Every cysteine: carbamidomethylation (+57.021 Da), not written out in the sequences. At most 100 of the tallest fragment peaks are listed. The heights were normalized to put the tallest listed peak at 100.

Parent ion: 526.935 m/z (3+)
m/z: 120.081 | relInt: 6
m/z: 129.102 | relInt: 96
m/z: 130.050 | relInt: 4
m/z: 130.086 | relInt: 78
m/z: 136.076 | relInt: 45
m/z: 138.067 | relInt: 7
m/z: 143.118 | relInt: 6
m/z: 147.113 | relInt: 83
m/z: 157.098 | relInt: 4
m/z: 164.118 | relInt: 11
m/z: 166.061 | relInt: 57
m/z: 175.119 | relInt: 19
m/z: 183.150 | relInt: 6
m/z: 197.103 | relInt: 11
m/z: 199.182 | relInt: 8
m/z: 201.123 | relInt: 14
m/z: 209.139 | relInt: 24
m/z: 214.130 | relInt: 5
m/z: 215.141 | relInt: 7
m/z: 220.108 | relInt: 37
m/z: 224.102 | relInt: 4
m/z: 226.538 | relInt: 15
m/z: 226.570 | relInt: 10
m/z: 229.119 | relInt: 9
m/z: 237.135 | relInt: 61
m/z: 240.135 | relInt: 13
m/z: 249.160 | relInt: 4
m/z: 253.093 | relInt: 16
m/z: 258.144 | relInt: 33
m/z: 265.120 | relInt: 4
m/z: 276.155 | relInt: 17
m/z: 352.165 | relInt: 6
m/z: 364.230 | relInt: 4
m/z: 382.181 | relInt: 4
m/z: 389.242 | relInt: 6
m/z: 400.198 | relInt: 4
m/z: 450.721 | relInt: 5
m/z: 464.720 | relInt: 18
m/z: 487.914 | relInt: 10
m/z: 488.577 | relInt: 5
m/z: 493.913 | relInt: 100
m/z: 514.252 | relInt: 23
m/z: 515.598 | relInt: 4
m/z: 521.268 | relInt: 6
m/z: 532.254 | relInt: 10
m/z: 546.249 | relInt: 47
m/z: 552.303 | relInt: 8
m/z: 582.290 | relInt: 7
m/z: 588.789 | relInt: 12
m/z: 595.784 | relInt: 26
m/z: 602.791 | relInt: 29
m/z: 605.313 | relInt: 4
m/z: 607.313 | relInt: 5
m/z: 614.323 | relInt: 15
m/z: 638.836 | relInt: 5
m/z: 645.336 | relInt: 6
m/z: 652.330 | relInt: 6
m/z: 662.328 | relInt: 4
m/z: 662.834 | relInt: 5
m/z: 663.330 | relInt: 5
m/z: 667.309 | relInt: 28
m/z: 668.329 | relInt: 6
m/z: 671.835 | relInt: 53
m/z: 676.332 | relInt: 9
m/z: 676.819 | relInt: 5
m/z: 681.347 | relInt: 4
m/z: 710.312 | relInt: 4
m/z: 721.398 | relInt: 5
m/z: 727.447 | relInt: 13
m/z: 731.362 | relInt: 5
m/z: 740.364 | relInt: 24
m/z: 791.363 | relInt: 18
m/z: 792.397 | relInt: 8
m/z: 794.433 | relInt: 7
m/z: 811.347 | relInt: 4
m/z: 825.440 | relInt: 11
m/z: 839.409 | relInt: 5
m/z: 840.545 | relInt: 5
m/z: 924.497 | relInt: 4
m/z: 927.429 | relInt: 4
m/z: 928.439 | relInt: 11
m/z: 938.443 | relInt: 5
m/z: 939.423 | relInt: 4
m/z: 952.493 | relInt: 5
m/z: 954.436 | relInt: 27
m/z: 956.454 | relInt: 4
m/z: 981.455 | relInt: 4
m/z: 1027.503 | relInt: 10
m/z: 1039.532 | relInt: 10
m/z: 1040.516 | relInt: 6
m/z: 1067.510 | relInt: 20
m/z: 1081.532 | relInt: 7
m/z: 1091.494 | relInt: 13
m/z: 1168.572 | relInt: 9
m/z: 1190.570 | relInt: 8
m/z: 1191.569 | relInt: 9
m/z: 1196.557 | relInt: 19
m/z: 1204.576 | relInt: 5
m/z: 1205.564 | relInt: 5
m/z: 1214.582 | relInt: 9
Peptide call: VHDNYRIEYLEK - 0.99
PTMs: none; Molecular formula: C71H107N19O22; Theoretical neutral mass: 1577.7838 Da; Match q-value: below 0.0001; Neutral mass: 1577.783 Da
Assigned peaks: 147.113 -> y1+; 276.155 -> y2+; 389.242 -> y3+; 552.303 -> y4+; 681.347 -> y5+; 794.433 -> y6+; 614.323 -> y9++; 671.835 -> y10++; 740.364 -> y11++; 493.913 -> y11+++; 237.135 -> b2+; 352.165 -> b3+; 1027.503 -> b8+; 514.252 -> b8++; 1190.570 -> b9+; 595.784 -> b9++; 652.330 -> b10++; 129.102 -> y1-H2O+; 130.086 -> y1-NH3+; 258.144 -> y2-H2O+; 663.330 -> y5-H2O+; 605.313 -> y9-H2O++; 662.834 -> y10-H2O++; 731.362 -> y11-H2O++; 209.139 -> a2+; 521.268 -> p-NH3+++; 136.076 -> imm. Y; 1191.569 -> b9+ 13C

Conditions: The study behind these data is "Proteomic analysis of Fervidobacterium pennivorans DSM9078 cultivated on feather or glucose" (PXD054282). The sample derives from Fervidobacterium pennivorans DSM 9078. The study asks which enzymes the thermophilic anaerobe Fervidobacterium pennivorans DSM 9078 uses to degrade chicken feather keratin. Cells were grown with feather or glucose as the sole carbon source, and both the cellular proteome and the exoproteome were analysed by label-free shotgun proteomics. Sample details: strain: DSM 9078; genome: CP003260. The proteins underwent trypsin digestion. Mass spectrometer used: Orbitrap Exploris 480.